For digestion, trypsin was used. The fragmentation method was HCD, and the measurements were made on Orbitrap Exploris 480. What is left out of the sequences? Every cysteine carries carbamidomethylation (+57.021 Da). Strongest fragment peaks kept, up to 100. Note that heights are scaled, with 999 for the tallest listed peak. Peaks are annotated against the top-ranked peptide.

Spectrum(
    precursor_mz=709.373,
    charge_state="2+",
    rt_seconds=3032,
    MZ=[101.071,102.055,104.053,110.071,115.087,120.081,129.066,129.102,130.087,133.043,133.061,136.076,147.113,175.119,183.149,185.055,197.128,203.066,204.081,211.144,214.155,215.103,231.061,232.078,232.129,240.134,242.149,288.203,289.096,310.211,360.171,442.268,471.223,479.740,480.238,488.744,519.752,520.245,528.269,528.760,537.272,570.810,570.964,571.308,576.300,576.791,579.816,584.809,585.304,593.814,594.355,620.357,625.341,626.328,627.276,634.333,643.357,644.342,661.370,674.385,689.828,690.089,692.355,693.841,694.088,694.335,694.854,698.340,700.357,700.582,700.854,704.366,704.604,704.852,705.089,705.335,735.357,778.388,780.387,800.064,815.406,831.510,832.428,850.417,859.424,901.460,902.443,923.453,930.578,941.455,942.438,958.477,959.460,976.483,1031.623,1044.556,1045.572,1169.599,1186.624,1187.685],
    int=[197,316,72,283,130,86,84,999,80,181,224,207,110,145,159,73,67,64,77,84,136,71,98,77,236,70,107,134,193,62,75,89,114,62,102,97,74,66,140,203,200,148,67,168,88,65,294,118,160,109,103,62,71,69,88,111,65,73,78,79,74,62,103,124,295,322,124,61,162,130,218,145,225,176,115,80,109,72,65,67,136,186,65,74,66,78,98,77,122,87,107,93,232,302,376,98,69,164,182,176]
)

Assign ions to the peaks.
{"y_1 +N": 133.061, "y_2 +V": 232.129, "y_4 +PL": 442.268, "y_7 +NSG": 700.357, "b_2 +QL": 242.149, "b_5 +KYQ": 661.370, "b_7 +GN": 832.428, "b_9 +SG": 976.483, "b_9^2": 488.744, "b_10^2 +P": 537.272, "b_11 +L": 1186.624, "b_11^2": 593.814, "b_12^2 +V": 643.357, "y_2-NH3": 215.103, "b_5-NH3": 644.342, "b_7-NH3": 815.406, "b_8-H2O": 901.460, "b_8-NH3": 902.443, "b_9-H2O": 958.477, "b_9-NH3": 959.460, "b_9-H2O^2": 479.740, "b_9-NH3^2": 480.238, "b_10-H2O^2": 528.269, "b_10-NH3^2": 528.760, "b_11-NH3": 1169.599, "b_11-H2O^2": 584.809, "b_11-NH3^2": 585.304, "b_12-H2O^2": 634.333, "a_1": 101.071, "a_2": 214.155, "prec-NH3^2": 700.854, "internal-PLV": 310.211, "Y immonium": 136.076}

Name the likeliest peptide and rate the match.
QLKYQGNSGPLVN
Est. probability: 0.99

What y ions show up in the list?
y1, y2, y4 and y7.

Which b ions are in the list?
b2, b5, b7, b9, b10, b11 and b12.